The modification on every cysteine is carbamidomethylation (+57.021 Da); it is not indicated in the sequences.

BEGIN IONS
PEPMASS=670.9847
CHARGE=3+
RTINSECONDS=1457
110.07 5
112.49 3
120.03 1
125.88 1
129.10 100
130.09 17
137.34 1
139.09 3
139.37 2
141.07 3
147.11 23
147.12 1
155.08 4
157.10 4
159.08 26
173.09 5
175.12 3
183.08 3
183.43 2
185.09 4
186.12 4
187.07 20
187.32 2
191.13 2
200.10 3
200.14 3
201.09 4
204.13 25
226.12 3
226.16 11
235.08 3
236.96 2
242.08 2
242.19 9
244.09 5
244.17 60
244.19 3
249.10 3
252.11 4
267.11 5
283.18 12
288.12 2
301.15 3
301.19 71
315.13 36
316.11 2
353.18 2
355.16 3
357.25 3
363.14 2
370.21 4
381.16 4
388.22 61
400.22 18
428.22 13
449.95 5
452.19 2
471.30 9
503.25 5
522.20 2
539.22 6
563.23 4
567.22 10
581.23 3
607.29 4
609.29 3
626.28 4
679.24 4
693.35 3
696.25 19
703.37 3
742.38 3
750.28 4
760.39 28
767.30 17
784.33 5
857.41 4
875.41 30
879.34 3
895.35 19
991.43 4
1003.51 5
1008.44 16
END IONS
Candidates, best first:
* DAENHEAQLKN[Deamidated]GSLDSPGK: firm
PTMs: deamidation on N11 | Molecular formula: C82H131N25O34 | Theoretical neutral mass: 2009.9290 Da | Error: +1.6 ppm | Matched intensity: 75% | Bond coverage: 15 of 18 | Protein: Nuclear migration protein nudC (NUDC, Q9Y266) | Location: 124-142 | Protein's organism: Homo sapiens | Measured neutral mass: 2009.932 Da | Residues the ladder does not order: D1-A2, N4-H5, S13-L14
Peak assignments:
110.07 Imm-H
129.10 y1-H2O
130.09 y1-NH3
147.11 y1
155.08 int PG
157.10 int SP-CO
159.08 a2
173.09 int AE-CO
183.08 int AE-H2O
185.09 int SP
186.12 y2-H2O
187.07 b2
200.10 int AQ
201.09 int AE
204.13 y2
242.19 int LK
244.09 int EN
249.10 int HE-H2O
252.11 int NH
267.11 int HE
283.18 y3-H2O
288.12 a3
301.15 int KN[Deamidated]G
301.19 y3
315.13 int AEN
316.11 b3
370.21 y4-H2O
388.22 y4
452.19 int AENH
503.25 y5
567.22 b5
626.28 b11(2+)
679.24 b6-NH3
696.25 b6
703.37 y7
742.38 y8-H2O
760.39 y8
767.30 b7
857.41 y9-H2O
875.41 y9
895.35 b8
1003.51 y10
1008.44 b9

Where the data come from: The sample derives from Homo sapiens. Digestion of the proteins employed trypsin. Fragmentation mode: HCD.